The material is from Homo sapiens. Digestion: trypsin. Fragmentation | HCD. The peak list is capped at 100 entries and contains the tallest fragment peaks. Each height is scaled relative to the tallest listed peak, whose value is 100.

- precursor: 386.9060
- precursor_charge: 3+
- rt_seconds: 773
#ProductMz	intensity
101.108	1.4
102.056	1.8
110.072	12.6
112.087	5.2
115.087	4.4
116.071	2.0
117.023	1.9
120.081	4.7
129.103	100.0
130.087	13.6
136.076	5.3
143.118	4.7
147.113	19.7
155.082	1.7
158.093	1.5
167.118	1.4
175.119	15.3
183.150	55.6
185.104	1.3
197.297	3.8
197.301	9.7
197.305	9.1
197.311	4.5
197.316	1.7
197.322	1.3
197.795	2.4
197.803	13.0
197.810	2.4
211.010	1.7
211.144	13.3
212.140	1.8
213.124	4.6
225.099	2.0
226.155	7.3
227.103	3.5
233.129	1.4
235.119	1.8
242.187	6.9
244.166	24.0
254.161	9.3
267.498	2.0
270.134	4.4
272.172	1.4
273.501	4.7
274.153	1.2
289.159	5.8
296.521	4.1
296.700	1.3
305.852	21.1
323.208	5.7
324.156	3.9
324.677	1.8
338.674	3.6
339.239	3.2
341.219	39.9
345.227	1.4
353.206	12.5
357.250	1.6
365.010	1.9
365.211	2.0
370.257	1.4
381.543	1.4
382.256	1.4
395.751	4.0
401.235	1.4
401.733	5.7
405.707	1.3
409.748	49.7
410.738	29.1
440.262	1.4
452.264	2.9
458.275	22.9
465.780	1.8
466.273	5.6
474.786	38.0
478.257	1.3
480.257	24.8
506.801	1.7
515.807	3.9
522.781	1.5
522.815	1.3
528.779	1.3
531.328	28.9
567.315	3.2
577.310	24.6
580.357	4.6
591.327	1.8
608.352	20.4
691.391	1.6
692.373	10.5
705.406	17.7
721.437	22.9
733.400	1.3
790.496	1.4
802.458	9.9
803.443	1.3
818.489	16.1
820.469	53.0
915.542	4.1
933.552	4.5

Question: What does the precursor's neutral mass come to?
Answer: Neutral mass: 1157.696 Da; formula: (m/z − 1.00728) × 3.

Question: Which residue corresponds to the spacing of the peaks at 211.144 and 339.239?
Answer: Observed 128.095, residue mass 128.095, matched to lysine (K).

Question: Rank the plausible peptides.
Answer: PLKPRPEPPK, 99%

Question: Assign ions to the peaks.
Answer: 101.108 = imm K; 102.056 = imm E; 112.087 = imm R-NH3; 129.103 = y1-H2O; 130.087 = y1-NH3; 147.113 = y1; 183.150 = a2; 211.144 = b2; 226.155 = y2-H2O; 227.103 = internal PE; 242.187 = internal LK; 244.166 = y2; 254.161 = internal PR; 296.700 = b5^2; 323.208 = y3-H2O; 324.156 = internal PEP; 339.239 = b3; 341.219 = y3; 345.227 = b6^2; 353.206 = y6-H2O^2; 382.256 = internal KPR; 401.235 = b7-NH3^2; 401.733 = y7-H2O^2; 409.748 = b7^2; 410.738 = y7^2; 458.275 = b8^2; 465.780 = y8-H2O^2; 466.273 = y8-NH3^2; 474.786 = y8^2; 480.257 = internal PRPE; 506.801 = b9^2; 522.815 = y9-NH3^2; 531.328 = y9^2; 567.315 = y5; 577.310 = internal PRPEP; 705.406 = y6-H2O; 790.496 = a7; 802.458 = y7-H2O; 803.443 = y7-NH3; 818.489 = b7; 820.469 = y7; 915.542 = b8

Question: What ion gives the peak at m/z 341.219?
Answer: mz=341.219; ion=y3; description=the last 3 residues (PPK), charge 1+